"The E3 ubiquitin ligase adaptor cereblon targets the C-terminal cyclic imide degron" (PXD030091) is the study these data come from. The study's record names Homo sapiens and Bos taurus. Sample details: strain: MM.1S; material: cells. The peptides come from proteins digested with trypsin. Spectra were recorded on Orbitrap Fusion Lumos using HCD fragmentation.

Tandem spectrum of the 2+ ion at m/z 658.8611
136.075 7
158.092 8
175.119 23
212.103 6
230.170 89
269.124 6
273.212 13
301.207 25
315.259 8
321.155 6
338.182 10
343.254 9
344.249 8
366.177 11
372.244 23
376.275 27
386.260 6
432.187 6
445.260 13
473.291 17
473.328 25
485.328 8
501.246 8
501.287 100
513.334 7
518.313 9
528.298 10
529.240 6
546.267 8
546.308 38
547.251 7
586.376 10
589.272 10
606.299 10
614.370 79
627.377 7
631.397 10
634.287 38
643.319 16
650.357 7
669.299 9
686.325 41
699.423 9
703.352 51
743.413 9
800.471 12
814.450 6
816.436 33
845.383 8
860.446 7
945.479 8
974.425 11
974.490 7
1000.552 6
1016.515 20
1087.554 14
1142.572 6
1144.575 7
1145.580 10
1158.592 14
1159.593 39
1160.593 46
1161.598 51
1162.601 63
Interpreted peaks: 175.119 (y1) | 338.182 (y2) | 606.299 (y5) | 703.352 (y6) | 816.436 (y7) | 945.479 (y8) | 1016.515 (y9) | 301.207 (b1) | 372.244 (b2) | 501.287 (b3) | 614.370 (b4) | 158.092 (y1-NH3) | 321.155 (y2-NH3) | 589.272 (y5-NH3) | 686.325 (y6-NH3) | 273.212 (a1) | 344.249 (a2) | 473.291 (a3) | 586.376 (a4) | 269.124 (int PGN) | 366.177 (int PPGN) | 432.187 (int PGNY) | 529.240 (int PPGNY) | 136.075 (imm. Y) | 230.170 (tag ion)
Putative peptide: (+229.16)-AAELPPGNYR, 99%
PTMs: a TMT 6/10/11-plex tag on the N-terminus
Elemental formula: C56[13C]4H94N15[15N]O17
Error: -0.8 ppm
Explained intensity: 51%
Backbone bonds with an ion: 7 of 9
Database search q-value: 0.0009
Source protein: Beta-crystallin B1 (CRYBB1, P53674)
Residues: 51-60
Protein's organism: Homo sapiens
Precursor neutral mass: 1315.708 Da